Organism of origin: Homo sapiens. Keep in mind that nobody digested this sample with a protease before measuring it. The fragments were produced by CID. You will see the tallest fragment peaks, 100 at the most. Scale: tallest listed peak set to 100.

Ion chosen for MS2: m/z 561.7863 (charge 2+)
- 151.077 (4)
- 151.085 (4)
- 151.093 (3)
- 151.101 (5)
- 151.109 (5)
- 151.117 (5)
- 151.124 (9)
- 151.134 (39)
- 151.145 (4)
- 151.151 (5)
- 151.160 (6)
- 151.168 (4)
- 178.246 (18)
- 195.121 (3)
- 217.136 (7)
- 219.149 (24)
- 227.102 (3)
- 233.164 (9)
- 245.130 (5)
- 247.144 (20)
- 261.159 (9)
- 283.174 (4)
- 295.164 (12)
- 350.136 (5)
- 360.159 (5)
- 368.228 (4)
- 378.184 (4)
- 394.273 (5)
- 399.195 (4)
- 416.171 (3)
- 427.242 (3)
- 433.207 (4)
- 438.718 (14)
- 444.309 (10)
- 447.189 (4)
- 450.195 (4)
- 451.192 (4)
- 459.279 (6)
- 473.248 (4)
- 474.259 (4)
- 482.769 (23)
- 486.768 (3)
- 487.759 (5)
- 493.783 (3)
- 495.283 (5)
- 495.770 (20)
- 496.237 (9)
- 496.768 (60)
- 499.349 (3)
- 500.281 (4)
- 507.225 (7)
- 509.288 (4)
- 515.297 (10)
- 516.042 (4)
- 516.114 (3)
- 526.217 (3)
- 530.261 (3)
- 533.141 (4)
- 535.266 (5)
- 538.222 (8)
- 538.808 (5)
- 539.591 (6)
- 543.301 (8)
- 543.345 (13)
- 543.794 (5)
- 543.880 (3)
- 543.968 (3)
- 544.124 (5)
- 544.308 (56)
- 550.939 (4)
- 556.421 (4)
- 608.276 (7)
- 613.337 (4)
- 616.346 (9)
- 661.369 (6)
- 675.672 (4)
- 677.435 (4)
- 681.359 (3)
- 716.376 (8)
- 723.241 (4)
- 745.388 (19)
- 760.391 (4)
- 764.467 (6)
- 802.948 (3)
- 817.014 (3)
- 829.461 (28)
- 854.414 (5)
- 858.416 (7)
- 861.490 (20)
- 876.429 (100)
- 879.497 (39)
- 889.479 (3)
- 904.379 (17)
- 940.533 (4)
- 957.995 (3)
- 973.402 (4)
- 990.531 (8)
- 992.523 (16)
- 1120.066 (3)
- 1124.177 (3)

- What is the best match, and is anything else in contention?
  FVMETFVHL, probability 0.99

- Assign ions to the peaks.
  219.15: a2; 247.14: b2; 368.23: y3; 378.18: b3; 438.72: y7^2; 496.24: b8^2; 507.23: b4; 515.30: y4; 608.28: b5; 616.35: y5; 745.39: y6; 854.41: b7; 858.42: y7-H2O; 876.43: y7
Another precursor seems to contribute: MLDSLRIYL [z=2] - 245.13: b2; 295.16: y2; 360.16: b3; 447.19: b4; 677.44: y5; 716.38: b6; 764.47: y6; 829.46: b7; 879.50: y7; 992.52: b8